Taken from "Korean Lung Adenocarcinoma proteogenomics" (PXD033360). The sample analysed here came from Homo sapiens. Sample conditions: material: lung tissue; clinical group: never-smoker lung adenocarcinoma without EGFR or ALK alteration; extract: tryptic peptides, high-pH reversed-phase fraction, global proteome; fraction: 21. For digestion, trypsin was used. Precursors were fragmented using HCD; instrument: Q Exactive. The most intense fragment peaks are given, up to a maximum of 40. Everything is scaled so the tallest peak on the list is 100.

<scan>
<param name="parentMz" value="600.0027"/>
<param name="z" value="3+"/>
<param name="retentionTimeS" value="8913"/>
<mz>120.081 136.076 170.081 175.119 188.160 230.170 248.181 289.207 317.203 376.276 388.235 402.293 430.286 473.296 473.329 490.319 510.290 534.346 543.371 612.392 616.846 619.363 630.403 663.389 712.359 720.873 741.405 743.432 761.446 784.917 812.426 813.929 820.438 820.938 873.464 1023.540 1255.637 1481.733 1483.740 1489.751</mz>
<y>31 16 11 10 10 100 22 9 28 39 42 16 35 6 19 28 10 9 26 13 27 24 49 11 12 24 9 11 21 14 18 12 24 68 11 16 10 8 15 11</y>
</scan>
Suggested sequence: (tmt)-SIISMFDRENK(tmt) (secure, 99%)
Mods: a TMT 6/10/11-plex tag on the N-terminus and a TMT 6/10/11-plex tag on K11; Precursor mass error: +0.1 ppm; Explained intensity: 60%; Bond coverage: 9 of 10; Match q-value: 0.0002; From protein: Programmed cell death protein 6 (PDCD6, O75340); Location: 67-77; Taxon: Homo sapiens
Identified fragments:
y(1): 376.276
y(2): 490.319
y(3): 619.363
y(4)(2+): 388.235
y(8): 1255.637
y(10)(2+): 741.405
b(1): 317.203
b(2): 430.286
b(3): 543.371
b(4): 630.403
b(5): 761.446
b(7): 1023.540
y(2)-NH3: 473.296
y(5)-NH3: 873.464
b(4)-H2O: 612.392
b(5)-H2O: 743.432
a(1): 289.207
a(2): 402.293
immonium F: 120.081
whole tag: 230.170